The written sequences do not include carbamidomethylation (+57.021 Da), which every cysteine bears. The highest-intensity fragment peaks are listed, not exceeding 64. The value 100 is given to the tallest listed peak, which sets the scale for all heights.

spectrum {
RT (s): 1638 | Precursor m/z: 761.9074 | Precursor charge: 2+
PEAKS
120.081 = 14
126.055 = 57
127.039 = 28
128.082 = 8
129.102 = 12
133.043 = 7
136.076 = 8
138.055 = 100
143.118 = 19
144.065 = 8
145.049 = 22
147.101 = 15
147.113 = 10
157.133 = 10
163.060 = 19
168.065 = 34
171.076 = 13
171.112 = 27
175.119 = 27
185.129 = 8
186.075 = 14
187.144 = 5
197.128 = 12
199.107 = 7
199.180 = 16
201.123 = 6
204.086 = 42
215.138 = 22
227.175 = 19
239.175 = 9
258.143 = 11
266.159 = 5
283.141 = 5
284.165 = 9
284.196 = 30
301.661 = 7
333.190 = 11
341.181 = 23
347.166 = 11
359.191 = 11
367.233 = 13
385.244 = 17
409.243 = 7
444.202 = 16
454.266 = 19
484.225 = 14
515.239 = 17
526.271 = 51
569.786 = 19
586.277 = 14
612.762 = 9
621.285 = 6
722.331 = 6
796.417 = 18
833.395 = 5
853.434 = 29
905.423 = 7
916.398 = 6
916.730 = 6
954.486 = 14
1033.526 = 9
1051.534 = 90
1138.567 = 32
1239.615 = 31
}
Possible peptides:
#1 GLITSPTGPLAACHK, weak, 50%
#2 GLLTSPTGPLAACHK, weak, 50%
Measured neutral mass: 1521.800 Da
Peak identities, taking the likeliest candidate: y10 (1051.534); y10++ (526.271); y11 (1138.567); y12 (1239.615); b3 (284.196); y8 (853.434); b2 (171.112); internal IT (215.138); a2 (143.118); internal LI (227.175); y11++ (569.786); b5-H2O (454.266); y7 (796.417); b4 (385.244); y4 (515.239); y3 (444.202); internal LI-CO (199.180); y5 (586.277); y9 (954.486); b4-H2O (367.233); y1-H2O (129.102); internal IT-H2O (197.128); y1 (147.113); internal LA-CO (157.133); y10-H2O (1033.526); internal LA (185.129); internal PT (199.107); immonium C(cam) (133.043); y2-H2O (266.159); internal IT-CO (187.144)

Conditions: The origin of the sample is Mus musculus. Conditions of this sample: material: prostate tissue small extracellular vesicles; extract: ultracentrifugation with iodixanol density cushion. The digestion used trypsin. Acquisition details: instrument Q Exactive HF, fragmentation HCD.